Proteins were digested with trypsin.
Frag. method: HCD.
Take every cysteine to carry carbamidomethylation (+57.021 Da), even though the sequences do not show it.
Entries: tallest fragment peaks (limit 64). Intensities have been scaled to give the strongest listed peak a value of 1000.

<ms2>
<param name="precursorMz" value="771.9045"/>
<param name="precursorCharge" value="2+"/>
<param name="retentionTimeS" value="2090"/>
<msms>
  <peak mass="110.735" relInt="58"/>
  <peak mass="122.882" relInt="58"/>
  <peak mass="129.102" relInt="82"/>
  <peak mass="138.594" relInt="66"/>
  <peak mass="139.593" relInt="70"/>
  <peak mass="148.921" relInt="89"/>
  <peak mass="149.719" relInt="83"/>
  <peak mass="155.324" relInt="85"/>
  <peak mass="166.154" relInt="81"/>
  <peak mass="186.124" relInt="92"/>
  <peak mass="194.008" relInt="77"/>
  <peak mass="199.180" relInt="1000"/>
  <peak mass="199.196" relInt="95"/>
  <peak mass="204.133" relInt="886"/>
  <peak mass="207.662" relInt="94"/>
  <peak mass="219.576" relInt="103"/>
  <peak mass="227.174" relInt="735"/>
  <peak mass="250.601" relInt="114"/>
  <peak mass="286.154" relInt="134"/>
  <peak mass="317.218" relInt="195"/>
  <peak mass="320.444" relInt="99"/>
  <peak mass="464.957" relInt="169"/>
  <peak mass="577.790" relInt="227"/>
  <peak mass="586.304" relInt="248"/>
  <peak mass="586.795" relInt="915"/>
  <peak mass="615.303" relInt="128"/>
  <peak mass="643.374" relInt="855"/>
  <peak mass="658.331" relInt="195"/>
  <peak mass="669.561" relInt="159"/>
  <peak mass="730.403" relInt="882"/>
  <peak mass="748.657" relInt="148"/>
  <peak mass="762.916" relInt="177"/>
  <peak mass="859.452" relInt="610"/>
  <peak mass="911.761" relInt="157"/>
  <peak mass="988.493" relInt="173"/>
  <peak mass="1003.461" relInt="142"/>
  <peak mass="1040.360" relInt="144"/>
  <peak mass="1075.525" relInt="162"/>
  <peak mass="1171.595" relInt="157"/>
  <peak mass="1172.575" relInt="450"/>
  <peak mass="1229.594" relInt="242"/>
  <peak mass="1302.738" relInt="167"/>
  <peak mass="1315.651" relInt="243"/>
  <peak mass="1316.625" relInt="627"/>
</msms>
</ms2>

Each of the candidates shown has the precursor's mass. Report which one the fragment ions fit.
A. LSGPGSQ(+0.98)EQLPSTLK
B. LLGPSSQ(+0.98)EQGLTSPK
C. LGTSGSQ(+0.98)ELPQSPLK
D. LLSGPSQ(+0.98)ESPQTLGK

LLSGPSQ(+0.98)ESPQTLGK, listed as D. b and y ion matches: 0 for A, 6 for B, 0 for C and 13 for D.

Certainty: almost certain, 99%
Fragment assignments: 204.133 y2, 317.218 y3, 643.374 y6, 730.403 y7, 859.452 y8, 988.493 y9, 1075.525 y10, 1172.575 y11, 586.795 y11^2, 1229.594 y12, 615.303 y12^2, 1316.625 y13, 227.174 b2, 129.102 y1-H2O, 186.124 y2-H2O, 577.790 y11-H2O^2, 199.180 a2